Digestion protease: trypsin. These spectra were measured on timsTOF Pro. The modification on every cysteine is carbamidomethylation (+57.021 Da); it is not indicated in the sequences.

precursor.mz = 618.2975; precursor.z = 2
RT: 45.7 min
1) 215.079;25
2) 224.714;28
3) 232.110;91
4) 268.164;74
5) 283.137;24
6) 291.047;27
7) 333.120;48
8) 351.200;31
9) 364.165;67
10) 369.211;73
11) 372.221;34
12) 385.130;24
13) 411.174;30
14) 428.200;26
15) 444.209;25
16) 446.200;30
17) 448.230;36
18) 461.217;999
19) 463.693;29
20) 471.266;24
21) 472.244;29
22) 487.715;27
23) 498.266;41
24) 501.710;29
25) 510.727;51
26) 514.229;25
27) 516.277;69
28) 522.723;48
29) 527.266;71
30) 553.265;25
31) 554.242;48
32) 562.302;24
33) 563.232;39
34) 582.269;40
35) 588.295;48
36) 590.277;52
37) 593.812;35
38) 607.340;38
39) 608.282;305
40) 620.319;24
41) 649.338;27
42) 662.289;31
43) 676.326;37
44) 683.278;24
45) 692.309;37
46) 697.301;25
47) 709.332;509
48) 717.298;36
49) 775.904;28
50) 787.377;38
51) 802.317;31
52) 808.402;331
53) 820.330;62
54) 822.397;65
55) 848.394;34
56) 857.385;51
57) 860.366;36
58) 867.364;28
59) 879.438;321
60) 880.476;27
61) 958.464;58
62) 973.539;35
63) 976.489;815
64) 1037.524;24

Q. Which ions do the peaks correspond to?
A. y3 +CGK = 364.165, y4 +P = 461.217, y5 +F = 608.282, y6 +T = 709.332, y7 +V = 808.402, y8 +A = 879.438, y9 +P = 976.489, b4 = 428.200, b5 +V = 527.266, y6-NH3 = 692.309, a2 = 232.110, int VPA = 268.164, int PAVT = 369.211, int PAVTF = 516.277

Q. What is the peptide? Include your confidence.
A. CVPAVTFPCGK, probability 99%

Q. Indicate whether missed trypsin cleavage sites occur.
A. Missed sites: 0.

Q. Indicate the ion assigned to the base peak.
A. It is y4 at m/z 461.217: the last 4 residues (PCGK), charge 1+.

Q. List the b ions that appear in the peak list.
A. b4 and b5.